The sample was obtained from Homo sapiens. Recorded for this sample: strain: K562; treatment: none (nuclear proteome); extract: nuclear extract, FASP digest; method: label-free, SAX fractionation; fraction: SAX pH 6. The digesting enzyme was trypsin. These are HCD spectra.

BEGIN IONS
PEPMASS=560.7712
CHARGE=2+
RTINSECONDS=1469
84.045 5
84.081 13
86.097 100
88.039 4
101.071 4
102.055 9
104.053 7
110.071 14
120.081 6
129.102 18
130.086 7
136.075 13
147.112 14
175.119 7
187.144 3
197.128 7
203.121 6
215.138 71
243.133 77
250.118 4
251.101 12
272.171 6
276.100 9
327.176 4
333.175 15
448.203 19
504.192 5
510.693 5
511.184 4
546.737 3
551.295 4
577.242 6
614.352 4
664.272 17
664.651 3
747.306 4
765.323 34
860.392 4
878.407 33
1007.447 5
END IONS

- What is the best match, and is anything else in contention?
  LEITSEN[Deamidated]GEK - 99%

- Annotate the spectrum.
  E-18 immonium at 84.045, K-17 immonium at 84.081, L/I immonium at 86.097, E immonium at 102.055, y1-18 at 129.102, y1-17 at 130.086, y1 at 147.112, a2 at 215.138, b2 at 243.133, y3 at 333.175, y4 at 448.203, y5 at 577.242, y6 at 664.272, y7-18 at 747.306, y7 at 765.323, y8-18 at 860.392, y8 at 878.407, y9 at 1007.447